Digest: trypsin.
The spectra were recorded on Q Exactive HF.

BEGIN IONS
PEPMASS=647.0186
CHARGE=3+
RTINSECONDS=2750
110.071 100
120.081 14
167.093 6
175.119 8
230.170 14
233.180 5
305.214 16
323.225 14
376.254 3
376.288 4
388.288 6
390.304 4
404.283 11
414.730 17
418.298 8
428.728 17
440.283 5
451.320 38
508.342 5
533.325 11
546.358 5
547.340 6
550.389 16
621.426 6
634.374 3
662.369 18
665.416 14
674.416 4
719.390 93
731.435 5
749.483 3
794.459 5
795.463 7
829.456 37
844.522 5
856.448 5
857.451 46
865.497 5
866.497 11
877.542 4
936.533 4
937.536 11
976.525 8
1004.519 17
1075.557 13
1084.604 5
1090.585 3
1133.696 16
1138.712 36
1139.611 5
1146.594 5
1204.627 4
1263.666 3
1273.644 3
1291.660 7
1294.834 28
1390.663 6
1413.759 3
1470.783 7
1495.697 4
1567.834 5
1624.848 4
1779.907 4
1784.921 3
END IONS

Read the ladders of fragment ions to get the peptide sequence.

The precursor is at m/z 647.0186, its charge is 3+, and its neutral mass is 1938.034 Da.

In the y series, reading runs from the C-terminus and begins at water plus a proton (19.018):
y1 451.320: +432.302 = K(+304.21)
y2 550.389: +99.069 = V
y3 665.416: +115.027 = D
y4 794.459: +129.043 = E
y5 865.497: +71.038 = A
y6 936.533: +71.036 = A
Last y ion to whole peptide (MH+): 1002.51 = an unassigned stretch

b ladder, starting at 1.007 for a proton, read from the N-terminus:
b1 404.283: +403.276 = V with the terminal +304.21
b2 533.325: +129.042 = E
b3 662.369: +129.044 = E
b4 719.390: +57.021 = G
b5 856.448: +137.058 = H

Joining the ladders at b 856.448 and y 936.533: 147.07 = F

The matched peptide reads (+304.21)-VEEGHFAAEDVK(+304.21) and has a calculated mass of 1938.034 Da.

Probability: 99%
Explained peaks:
* 451.320 = y1
* 550.389 = y2
* 665.416 = y3
* 794.459 = y4
* 865.497 = y5
* 936.533 = y6
* 404.283 = b1
* 533.325 = b2
* 662.369 = b3
* 719.390 = b4
* 856.448 = b5
* 428.728 = b5^2
* 376.288 = a1
* 634.374 = a3
* 110.071 = imm H
* 120.081 = imm F
* 305.214 = intact tag